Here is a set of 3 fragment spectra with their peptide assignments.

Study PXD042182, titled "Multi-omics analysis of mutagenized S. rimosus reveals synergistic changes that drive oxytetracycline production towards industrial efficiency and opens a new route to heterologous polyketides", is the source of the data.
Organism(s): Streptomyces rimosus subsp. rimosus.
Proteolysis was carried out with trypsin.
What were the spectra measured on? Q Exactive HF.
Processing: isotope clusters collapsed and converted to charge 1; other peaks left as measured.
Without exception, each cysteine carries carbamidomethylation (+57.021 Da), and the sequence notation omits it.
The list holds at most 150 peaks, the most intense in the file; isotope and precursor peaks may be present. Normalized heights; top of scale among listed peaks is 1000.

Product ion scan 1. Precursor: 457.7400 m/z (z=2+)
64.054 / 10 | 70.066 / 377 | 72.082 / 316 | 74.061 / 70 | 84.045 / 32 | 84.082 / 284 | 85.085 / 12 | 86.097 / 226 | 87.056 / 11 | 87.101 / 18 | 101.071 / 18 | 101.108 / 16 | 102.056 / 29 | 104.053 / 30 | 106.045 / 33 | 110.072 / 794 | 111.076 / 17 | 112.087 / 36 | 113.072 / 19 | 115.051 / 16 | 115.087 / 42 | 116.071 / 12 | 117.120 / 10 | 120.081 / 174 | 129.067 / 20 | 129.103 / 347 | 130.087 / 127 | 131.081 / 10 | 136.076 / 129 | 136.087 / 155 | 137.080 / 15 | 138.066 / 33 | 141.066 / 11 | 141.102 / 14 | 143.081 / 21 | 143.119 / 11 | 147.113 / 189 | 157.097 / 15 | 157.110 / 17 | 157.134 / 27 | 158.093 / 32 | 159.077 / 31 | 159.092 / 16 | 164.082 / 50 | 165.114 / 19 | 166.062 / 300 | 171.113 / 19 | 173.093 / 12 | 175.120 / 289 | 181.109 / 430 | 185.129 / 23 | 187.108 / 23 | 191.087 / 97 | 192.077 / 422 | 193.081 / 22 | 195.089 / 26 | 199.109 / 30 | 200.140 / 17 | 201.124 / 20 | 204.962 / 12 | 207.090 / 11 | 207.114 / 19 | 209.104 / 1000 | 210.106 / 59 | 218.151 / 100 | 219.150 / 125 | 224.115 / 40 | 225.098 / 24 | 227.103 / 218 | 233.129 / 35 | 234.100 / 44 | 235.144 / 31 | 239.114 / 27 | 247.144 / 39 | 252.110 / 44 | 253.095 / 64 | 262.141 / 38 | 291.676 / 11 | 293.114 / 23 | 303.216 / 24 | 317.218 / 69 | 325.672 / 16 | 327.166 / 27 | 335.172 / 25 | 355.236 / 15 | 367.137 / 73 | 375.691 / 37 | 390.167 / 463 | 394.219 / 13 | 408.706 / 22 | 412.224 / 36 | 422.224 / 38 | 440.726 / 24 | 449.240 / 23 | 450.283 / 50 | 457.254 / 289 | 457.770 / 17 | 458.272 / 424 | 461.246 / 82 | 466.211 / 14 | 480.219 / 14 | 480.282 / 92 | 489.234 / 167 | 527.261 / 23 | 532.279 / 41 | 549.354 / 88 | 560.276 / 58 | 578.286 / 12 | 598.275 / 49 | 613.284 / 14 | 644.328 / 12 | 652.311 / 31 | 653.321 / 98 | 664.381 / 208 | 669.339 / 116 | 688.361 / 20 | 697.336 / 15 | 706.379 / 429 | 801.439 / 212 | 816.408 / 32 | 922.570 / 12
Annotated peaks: 147.113 y1, 218.151 y2, 317.218 y3, 480.282 y4, 706.379 y6, 422.224 y7 2+, 209.104 b2, 697.336 b6, 129.103 y1-H2O, 130.087 y1-NH3, 200.140 y2-H2O, 201.124 y2-NH3, 181.109 a2, 669.339 a6, 143.119 int. VA-CO, 171.113 int. VA, 199.109 int. PE-CO, 227.103 int. PE, 293.114 int. EY, 390.167 int. PEY, 489.234 int. PEYV, 560.276 int. PEYVA, 70.066 P immonium, 72.082 V immonium, 84.045 E-H2O immonium, 84.082 K-NH3 immonium, 101.108 K immonium, 102.056 E immonium, 110.072 H immonium, 136.076 Y immonium, 85.085 K-NH3 immonium M+1, 111.076 H immonium M+1, 137.080 Y immonium M+1, 210.106 b2 M+1
Peptide matches:
1) AHPEYVAK | 99%

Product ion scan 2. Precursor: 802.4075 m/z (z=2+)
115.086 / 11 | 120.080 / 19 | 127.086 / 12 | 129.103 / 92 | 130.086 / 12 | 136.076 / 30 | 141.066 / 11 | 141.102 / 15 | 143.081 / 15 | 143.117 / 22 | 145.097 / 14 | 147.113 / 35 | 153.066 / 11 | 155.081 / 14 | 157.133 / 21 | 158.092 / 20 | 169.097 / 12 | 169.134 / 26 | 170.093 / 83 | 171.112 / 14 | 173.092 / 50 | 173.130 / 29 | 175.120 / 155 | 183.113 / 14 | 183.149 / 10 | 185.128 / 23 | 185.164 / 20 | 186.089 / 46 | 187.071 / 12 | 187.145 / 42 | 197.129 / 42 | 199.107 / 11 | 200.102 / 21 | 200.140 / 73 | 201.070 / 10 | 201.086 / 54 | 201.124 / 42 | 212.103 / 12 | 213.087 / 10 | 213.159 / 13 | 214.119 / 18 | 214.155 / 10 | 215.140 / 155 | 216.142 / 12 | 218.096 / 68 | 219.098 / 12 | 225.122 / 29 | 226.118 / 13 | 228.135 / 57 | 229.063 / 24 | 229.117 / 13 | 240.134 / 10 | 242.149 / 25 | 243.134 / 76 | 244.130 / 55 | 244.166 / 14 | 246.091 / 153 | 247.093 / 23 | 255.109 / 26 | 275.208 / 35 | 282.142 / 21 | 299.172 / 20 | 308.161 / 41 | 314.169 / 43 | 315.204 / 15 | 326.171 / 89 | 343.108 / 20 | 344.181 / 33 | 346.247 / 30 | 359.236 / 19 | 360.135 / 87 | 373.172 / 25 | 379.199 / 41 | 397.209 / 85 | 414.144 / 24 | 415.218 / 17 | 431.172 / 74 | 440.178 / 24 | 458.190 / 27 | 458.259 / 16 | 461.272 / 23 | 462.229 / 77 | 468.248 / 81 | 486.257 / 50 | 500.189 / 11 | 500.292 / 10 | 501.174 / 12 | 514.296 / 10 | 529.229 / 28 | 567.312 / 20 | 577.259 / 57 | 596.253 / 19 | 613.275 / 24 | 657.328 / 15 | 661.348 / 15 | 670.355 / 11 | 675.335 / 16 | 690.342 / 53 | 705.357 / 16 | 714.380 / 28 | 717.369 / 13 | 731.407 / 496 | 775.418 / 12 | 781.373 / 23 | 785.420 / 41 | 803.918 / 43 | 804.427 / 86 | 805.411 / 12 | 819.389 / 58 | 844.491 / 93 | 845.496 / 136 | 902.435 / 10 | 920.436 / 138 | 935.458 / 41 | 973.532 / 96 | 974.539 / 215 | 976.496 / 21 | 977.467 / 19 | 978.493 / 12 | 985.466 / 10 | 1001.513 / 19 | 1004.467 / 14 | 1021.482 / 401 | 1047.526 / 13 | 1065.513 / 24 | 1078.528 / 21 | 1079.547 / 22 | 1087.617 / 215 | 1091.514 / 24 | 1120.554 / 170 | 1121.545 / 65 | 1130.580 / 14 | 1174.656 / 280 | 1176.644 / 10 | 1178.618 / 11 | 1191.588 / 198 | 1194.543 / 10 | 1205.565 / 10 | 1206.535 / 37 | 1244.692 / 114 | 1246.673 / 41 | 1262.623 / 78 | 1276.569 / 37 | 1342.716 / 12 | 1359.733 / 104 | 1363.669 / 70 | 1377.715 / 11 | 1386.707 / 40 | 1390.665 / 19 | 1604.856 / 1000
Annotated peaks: 175.120 y1, 731.407 y7, 844.491 y8, 973.532 y9, 1244.692 y12, 246.091 b2, 360.135 b3, 431.172 b4, 158.092 y1-NH3, 714.380 y7-NH3, 229.063 b2-NH3, 343.108 b3-NH3, 414.144 b4-NH3, 500.189 b5-H2O, 501.174 b5-NH3, 613.275 b6-H2O, 218.096 a2, 219.098 a2 M+1, 247.093 b2 M+1
Peptide matches:
1) NMNASLELPTATSVR | 99%

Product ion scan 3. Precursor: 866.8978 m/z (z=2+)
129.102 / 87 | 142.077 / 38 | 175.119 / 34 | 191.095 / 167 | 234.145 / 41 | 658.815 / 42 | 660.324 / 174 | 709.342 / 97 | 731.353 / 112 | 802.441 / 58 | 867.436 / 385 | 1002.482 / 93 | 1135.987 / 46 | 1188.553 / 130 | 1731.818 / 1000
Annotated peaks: 234.145 y2, 660.324 y6, 731.353 y7, 1002.482 y10, 1188.553 y12, 658.815 y13 2+, 709.342 y14 2+, 129.102 y1-H2O
Peptide matches:
1) AEDTKGEAAEAPAEESK | 90%